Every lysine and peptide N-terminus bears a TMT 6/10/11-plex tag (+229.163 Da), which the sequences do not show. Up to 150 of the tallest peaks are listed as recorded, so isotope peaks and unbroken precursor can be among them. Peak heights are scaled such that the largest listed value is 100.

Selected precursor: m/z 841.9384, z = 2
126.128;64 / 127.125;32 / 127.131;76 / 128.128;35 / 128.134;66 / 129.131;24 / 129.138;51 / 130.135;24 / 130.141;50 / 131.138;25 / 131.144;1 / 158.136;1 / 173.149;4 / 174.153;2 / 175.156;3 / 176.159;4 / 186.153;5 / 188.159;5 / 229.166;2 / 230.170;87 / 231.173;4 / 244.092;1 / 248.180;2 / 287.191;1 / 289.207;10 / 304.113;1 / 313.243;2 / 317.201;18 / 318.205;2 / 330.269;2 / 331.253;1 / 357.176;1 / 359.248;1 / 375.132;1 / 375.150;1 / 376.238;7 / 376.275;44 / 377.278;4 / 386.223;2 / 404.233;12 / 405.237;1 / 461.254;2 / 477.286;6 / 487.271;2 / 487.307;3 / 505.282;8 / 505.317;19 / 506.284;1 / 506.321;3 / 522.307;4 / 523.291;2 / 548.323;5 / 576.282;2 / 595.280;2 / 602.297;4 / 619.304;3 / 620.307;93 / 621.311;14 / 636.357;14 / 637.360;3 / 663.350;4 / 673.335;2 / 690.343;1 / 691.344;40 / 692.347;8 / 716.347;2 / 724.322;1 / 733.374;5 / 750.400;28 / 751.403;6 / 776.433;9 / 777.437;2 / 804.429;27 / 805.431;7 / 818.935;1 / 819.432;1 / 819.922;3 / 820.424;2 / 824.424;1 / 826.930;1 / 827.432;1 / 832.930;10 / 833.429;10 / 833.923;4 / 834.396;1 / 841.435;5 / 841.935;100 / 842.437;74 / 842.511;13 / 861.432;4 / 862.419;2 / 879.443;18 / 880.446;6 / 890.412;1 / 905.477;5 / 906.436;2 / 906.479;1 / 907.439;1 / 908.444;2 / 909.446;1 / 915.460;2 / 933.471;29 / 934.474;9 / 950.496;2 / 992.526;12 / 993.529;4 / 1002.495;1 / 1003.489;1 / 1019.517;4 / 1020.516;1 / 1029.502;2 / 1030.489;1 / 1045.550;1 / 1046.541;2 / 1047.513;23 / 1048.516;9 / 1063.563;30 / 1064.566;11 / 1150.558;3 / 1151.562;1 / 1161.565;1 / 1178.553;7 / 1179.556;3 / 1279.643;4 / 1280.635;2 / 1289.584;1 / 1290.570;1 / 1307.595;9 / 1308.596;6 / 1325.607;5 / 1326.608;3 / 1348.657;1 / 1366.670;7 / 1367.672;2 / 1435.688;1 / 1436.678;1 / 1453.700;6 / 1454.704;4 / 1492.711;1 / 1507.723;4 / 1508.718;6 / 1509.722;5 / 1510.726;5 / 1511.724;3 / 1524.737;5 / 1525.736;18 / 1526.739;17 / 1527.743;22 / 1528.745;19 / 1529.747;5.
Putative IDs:
  SSTDALENMEK (confidence 99%)
Mods: only the fixed ones; Matched intensity: 86%; Bonds covered: 10 of 10; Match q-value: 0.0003; Taxon: Drosophila melanogaster; Precursor neutral mass: 1681.862 Da
What each peak is: 376.275: y1, 505.317: y2, 636.357: y3, 750.400: y4, 879.443: y5, 992.526: y6, 1063.563: y7, 1279.643: y9, 1366.670: y10, 317.201: b1, 404.233: b2, 505.282: b3, 620.307: b4, 691.344: b5, 804.429: b6, 933.471: b7, 1047.513: b8, 1178.553: b9, 1307.595: b10, 359.248: y1-NH3, 487.307: y2-H2O, 733.374: y4-NH3, 861.432: y5-H2O, 862.419: y5-NH3, 1045.550: y7-H2O, 1046.541: y7-NH3, 1161.565: y8-NH3, 1348.657: y10-H2O, 386.223: b2-H2O, 487.271: b3-H2O, 602.297: b4-H2O, 673.335: b5-H2O, 915.460: b7-H2O, 1029.502: b8-H2O, 1030.489: b8-NH3, 1289.584: b10-H2O, 1290.570: b10-NH3, 289.207: a1, 376.238: a2, 477.286: a3, 663.350: a5, 776.433: a6, 905.477: a7, 1019.517: a8, 1150.558: a9, 832.930: p-H2O 2+, 841.935: p 2+, 244.092: int. EN, 304.113: int. STD, 357.176: int. LEN, 375.132: int. ENM, 375.150: int. STDA, 230.170: whole tag, 126.128: reporter, 127.125: reporter, 127.131: reporter, 128.128: reporter, 128.134: reporter, 129.131: reporter, 129.138: reporter, 130.135: reporter, 130.141: reporter, 131.138: reporter, 131.144: reporter, 231.173: whole tag M+1, 318.205: b1 M+1, 377.278: y1 M+1, 405.237: b2 M+1, 506.284: b3 M+1, 506.321: y2 M+1, 621.311: b4 M+1, 637.360: y3 M+1, 692.347: b5 M+1, 751.403: y4 M+1, 777.437: a6 M+1, 805.431: b6 M+1, 833.429: p-H2O 2+ M+1, 833.923: p-H2O 2+ M+2, 842.437: p 2+ M+1, 880.446: y5 M+1, 906.479: a7 M+1, 934.474: b7 M+1, 993.529: y6 M+1, 1020.516: a8 M+1, 1048.516: b8 M+1, 1064.566: y7 M+1, 1151.562: a9 M+1, 1179.556: b9 M+1, 1308.596: b10 M+1, 1367.672: y10 M+1

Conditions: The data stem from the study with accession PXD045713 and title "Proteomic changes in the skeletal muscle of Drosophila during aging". The biological material was derived from Drosophila melanogaster. The sample: run type: fraction series; strain: w1118; material: thorax (skeletal muscle), male; mixed conditions: age 1 week and 8 weeks; fraction: 3. Proteins were cut into peptides with trypsin. The instrument in this experiment was Orbitrap Fusion; ions were fragmented by HCD.